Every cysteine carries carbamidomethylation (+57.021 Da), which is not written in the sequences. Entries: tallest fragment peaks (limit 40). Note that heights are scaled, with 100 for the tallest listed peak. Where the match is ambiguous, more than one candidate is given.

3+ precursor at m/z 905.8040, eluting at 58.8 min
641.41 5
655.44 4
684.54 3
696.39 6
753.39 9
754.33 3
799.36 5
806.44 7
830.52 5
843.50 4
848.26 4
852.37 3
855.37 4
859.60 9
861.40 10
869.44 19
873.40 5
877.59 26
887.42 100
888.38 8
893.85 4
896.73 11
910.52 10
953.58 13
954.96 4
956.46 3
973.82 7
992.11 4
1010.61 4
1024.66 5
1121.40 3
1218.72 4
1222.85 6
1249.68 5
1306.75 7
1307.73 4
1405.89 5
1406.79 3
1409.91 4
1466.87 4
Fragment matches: 696.39 -> y6 | 753.39 -> y7 | 754.33 -> y7 isotope | 852.37 -> y8 | 877.59 -> b8-NH3 | 953.58 -> y9 | 1010.61 -> b20++ | 1024.66 -> y10 | 1249.68 -> y12 | 1306.75 -> y13 | 1307.73 -> y13 isotope | 1409.91 -> b13 | 1466.87 -> b14
Likeliest peptide: VGPWANLRPGTM[Oxidation]LGPQATVGAFTETK [probable]
PTMs: oxidation on M12
Matched intensity: 27%
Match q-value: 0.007
From protein: Bifunctional protein GlmU (glmU, A0A9X5LSL4)
Precursor neutral mass: 2714.390 Da
Order not shown by the fragments: V1-L13, P15-Q16, A21-K26

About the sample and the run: Biological source: Cutibacterium granulosum DSM 20700. Enzymatic digestion was performed using trypsin. Fragmentation by CID; spectra measured on Orbitrap Fusion Lumos. Fragment m/z values are accurate only to about 0.5.